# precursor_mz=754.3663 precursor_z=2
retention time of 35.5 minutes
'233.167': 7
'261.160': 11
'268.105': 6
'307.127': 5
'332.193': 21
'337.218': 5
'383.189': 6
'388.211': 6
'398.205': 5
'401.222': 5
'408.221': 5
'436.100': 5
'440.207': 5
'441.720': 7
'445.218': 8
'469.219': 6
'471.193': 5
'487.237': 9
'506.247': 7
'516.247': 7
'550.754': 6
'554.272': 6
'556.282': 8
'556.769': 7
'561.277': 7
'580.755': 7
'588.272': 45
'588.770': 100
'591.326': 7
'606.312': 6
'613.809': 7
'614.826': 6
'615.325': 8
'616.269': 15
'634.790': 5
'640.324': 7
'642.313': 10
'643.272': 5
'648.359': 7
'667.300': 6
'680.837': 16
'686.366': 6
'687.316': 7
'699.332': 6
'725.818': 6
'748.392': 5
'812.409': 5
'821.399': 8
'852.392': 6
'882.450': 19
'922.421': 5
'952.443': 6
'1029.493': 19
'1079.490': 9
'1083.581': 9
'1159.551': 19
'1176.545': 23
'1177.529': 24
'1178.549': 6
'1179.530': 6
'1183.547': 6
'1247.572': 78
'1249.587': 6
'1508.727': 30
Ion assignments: 233.167 is a2, 261.160 is b2, 332.193 is b3, 469.219 is internal HIAM[+15.9949], 506.247 is b10-H2O²⁺, 556.769 is y11-CH4SO²⁺, 588.770 is y11²⁺, 616.269 is y5, 680.837 is b13²⁺, 687.316 is y6, 1079.490 is y10, 1176.545 is y11, 1247.572 is y12
Putative peptide: FLAPGTAYAHIAM[+15.9949]E
ID confidence: 0.65
Precursor neutral mass: 1506.718 Da

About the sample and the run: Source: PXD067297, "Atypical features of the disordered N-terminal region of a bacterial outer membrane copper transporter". The sample material stems from Caulobacter vibrioides NA1000. Sample conditions: strain: NA1000; medium: PYE. Digestion of the proteins employed trypsin. Measurements were performed with timsTOF Pro as the instrument.